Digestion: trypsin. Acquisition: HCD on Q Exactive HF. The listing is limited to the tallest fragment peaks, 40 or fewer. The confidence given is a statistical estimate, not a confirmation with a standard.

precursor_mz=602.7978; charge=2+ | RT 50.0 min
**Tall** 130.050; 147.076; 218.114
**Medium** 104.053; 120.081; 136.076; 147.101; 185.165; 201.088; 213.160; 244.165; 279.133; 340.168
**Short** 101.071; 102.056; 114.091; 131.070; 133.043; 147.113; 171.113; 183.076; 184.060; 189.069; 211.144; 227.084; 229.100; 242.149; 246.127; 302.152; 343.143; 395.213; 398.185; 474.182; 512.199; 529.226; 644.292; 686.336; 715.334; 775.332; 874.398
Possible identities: {"LVMGGPMMGLAQ": "85%"}
Modified residues: none
Elemental formula: C51H89N13O14S3
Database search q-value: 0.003
Measured neutral mass: 1203.581 Da
Residues whose order the peaks leave open: L1-V2, M3-M7, M8-G9
Peak labels:
  101.071 Imm-Q
  104.053 Imm-M
  130.050 y1-NH3
  147.076 y1
  171.113 internal GL
  185.165 a2
  189.069 internal MG
  201.088 y2-NH3
  213.160 b2
  218.114 y2
  229.100 internal PM
  242.149 internal GLA
  302.152 internal MGL
  343.143 internal MGGP
  686.336 b7
  874.398 b9